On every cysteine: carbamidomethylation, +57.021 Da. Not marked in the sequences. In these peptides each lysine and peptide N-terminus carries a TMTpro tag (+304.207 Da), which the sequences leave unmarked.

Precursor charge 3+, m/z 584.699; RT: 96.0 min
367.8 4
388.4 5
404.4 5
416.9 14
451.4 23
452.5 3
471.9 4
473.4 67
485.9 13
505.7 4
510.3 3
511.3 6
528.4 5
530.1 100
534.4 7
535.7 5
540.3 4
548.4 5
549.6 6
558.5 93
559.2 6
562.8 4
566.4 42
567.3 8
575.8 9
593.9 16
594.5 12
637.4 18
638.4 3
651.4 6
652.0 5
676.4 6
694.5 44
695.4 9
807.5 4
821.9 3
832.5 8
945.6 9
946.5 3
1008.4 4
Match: TELIALLGADK
Confidence: 99%
PTMs: only the fixed ones
Share of listed intensity explained: 82%
Cleavages seen: 6 of 10
From protein: D-lactate dehydrogenase (cytochrome) (KY5_0520, A0A291Q206)
Taxon: Streptomyces formicae
Observed mass: 1751.075 Da
Order not fixed by the main ion series: T1-A5
Annotated peaks: [(404.4, "y5 2+"), (416.9, "b5 2+"), (451.4, "y1"), (452.5, "y1 13C"), (473.4, "b6 2+"), (530.1, "b7 2+"), (548.4, "y2-H2O"), (558.5, "b8 2+"), (566.4, "y2"), (567.3, "y2 13C"), (593.9, "b9 2+"), (637.4, "y3"), (638.4, "y3 13C"), (651.4, "b10 2+"), (676.4, "y4-H2O"), (694.5, "y4"), (695.4, "y4 13C"), (807.5, "y5"), (832.5, "b5"), (945.6, "b6"), (946.5, "b6 13C")]

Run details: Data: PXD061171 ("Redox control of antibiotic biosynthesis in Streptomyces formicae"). The sample was prepared from Streptomyces formicae. Sample details: material: whole-cell biomass; medium: SFM agar; time: 5 days growth. Digestion: trypsin. Instrument used: Orbitrap Eclipse. Fragmentation used: CID. Fragment masses are of low resolution, good to about 0.5 m/z.